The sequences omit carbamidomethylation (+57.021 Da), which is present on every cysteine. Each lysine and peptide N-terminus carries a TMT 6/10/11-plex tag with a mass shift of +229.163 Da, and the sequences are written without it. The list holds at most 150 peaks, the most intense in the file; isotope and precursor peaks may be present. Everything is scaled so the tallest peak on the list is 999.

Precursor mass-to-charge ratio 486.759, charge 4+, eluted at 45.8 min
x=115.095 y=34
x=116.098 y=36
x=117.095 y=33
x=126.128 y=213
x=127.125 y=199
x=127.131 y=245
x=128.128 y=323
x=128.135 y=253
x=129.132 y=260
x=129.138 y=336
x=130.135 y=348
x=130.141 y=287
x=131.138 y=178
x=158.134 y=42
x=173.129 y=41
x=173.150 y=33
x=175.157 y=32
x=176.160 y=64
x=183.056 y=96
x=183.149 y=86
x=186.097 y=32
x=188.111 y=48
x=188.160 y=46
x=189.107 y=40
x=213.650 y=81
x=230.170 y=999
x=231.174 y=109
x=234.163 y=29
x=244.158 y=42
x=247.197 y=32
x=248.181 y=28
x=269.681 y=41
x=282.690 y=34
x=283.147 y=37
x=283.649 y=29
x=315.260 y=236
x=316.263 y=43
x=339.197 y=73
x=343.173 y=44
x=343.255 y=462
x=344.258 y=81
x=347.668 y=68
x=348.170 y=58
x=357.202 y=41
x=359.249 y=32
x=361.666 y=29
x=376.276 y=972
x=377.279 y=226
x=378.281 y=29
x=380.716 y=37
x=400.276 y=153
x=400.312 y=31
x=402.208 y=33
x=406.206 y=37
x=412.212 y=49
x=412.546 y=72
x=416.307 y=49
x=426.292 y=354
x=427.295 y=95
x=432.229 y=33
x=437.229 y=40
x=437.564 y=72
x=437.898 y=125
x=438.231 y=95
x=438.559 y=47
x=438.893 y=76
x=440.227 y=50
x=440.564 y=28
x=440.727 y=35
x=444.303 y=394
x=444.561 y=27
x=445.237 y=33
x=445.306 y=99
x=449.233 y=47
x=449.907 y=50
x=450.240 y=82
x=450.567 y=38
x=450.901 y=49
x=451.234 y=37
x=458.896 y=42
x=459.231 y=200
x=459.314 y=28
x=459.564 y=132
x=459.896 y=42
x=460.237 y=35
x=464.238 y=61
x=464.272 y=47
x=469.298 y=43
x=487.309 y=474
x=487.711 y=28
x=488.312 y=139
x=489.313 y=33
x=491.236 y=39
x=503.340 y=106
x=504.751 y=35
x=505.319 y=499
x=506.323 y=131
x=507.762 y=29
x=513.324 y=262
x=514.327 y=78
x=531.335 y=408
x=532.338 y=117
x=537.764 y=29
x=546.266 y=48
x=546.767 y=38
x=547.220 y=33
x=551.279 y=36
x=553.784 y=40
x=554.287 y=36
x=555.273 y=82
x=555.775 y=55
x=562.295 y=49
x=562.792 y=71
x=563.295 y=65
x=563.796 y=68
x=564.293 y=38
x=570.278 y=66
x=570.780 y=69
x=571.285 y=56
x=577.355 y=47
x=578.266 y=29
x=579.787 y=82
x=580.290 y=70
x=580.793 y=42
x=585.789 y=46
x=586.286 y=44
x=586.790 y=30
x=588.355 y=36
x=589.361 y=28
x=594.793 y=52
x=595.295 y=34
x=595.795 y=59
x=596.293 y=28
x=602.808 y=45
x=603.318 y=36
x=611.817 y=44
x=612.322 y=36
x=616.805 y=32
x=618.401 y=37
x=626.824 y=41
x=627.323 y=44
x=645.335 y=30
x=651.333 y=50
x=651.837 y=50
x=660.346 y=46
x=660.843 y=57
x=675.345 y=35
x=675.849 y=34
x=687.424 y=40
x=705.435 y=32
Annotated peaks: {"126.13": "reporter", "127.13": "reporter", "127.13": "reporter", "128.13": "reporter", "128.14": "reporter", "129.13": "reporter", "129.14": "reporter", "130.14": "reporter", "130.14": "reporter", "131.14": "reporter", "230.17": "whole tag", "231.17": "whole tag M+1", "244.16": "y2-H2O++", "315.26": "a1", "316.26": "a1 M+1", "343.26": "b1", "344.26": "b1 M+1", "359.25": "y1-NH3", "376.28": "y1", "377.28": "y1 M+1", "378.28": "y1 M+2", "416.31": "a2", "426.29": "b2-H2O", "427.30": "b2-H2O M+1", "444.30": "b2", "445.31": "b2 M+1", "487.31": "y2-H2O", "488.31": "y2-H2O M+1", "489.31": "y2-H2O M+2", "503.34": "a3", "505.32": "y2", "506.32": "y2 M+1", "513.32": "b3-H2O", "514.33": "b3-H2O M+1", "531.34": "b3", "532.34": "b3 M+1", "618.40": "y3", "687.42": "y4-H2O", "705.44": "y4"}
Leading candidate: ITSPLM[Oxidation]EPSSIEK with a calcium ion in place of two protons (+37.947 Da); the site is not settled, 0.70; ITSP[Oxidation]LMEPSSIEK + a calcium ion in place of two protons (+37.947 Da) (site open), 0.10; ITSPLMEP[Oxidation]SSIEK, carrying a calcium ion in place of two protons (+37.947 Da) at an undetermined site, 0.10
Protein: Proteasome subunit alpha type-5 (Psma5, Q9Z2U1)

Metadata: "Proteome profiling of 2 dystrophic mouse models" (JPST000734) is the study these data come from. The sample was taken from Mus musculus. Experimental condition: strain: C57BL/6 background; material: tibialis anterior muscle; health: mixed: healthy and Duchenne muscular dystrophy models; time: 80 weeks of age; multiplexed genotypes: wild type, mdx, mdx52 (3 mice each); fraction: IEF fraction 59. Protein cleavage by trypsin. Instrument: Q Exactive (fragmentation by HCD).